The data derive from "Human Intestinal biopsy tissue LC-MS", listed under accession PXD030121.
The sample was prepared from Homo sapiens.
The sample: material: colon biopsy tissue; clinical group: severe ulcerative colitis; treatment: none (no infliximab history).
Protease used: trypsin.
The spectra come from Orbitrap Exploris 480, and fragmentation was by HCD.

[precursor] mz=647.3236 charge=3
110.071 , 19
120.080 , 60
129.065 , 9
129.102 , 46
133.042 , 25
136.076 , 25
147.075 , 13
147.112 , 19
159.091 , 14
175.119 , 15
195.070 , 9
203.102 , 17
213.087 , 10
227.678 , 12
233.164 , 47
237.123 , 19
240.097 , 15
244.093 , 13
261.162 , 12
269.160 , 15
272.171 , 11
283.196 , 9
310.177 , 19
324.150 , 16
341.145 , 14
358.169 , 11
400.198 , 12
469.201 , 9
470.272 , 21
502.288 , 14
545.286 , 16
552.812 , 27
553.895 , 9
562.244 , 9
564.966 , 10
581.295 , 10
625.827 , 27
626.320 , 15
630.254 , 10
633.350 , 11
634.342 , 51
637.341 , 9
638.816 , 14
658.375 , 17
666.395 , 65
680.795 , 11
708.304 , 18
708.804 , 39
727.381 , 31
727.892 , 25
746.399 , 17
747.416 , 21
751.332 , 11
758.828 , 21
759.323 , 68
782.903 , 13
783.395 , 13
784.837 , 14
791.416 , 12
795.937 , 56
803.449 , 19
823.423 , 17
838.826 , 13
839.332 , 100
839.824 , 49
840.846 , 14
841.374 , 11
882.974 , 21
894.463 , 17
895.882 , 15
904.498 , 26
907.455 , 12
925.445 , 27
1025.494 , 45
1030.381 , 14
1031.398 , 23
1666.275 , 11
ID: ETQQWYTVTHPVPTPR
Confidence in the match: 0.99
Formula: C88H130N24O26 | Calculated mass: 1938.9588 Da | Precursor mass error: -5.1 ppm | Matched intensity: 27% | Cleavages seen: 11 of 15 | Neutral mass: 1938.949 Da | Order not shown by the fragments: E1-Q3, P11-V12, P13-T14
Annotation: y1 at 175.119, y2 at 272.171, y4 at 470.272, y6 at 666.395, y7 at 803.449, y8 at 904.498, y9 2+ at 502.288, y10 2+ at 552.812, y11 2+ at 634.342, y12 2+ at 727.381, y13 2+ at 791.416, y11-NH3 2+ at 625.827, y13-NH3 2+ at 782.903, b2-H2O at 213.087, b3-H2O at 341.145, b4-H2O at 469.201, a2 at 203.102, int TQQ at 358.169, imm(H) at 110.071, imm(Y) at 136.076, imm(W) at 159.091